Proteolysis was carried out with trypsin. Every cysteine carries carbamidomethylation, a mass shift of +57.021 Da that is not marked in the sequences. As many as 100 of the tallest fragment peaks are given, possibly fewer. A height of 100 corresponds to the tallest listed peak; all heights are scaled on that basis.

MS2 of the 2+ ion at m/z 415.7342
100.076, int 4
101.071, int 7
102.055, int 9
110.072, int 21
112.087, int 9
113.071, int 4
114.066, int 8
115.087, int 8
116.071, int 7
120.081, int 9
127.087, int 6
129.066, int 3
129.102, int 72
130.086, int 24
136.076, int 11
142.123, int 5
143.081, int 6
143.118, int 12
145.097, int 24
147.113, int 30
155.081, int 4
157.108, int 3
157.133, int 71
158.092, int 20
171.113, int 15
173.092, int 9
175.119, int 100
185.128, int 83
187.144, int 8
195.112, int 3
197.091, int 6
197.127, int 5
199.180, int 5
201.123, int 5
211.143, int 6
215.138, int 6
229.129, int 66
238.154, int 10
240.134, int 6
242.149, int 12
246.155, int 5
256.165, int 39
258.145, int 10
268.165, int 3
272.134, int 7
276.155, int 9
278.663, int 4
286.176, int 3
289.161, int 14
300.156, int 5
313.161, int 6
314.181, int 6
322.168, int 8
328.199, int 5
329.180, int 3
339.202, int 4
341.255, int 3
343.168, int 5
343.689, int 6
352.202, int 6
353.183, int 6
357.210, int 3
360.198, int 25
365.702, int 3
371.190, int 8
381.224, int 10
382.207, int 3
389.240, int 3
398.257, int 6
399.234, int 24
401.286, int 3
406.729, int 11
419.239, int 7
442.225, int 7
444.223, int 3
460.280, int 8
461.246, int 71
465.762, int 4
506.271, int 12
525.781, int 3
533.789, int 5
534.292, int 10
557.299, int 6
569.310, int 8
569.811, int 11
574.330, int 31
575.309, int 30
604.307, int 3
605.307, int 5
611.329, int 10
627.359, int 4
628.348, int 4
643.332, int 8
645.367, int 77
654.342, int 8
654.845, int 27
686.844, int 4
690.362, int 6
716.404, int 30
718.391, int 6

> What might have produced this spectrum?
#1 (+27.99)-VKDALEK - 0.85

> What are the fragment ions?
{"y1": 147.113, "y2": 276.155, "y3": 389.240, "y4": 460.280, "y5": 575.309, "y6^2+": 352.202, "b2": 256.165, "b3": 371.190, "b4": 442.225, "y1-H2O": 129.102, "y1-NH3": 130.086, "y2-H2O": 258.145, "y5-H2O": 557.299, "y6-NH3^2+": 343.689, "b2-H2O": 238.154, "b3-H2O": 353.183, "a1": 100.076, "prec-H2O^2+": 406.729, "Imm-E": 102.055}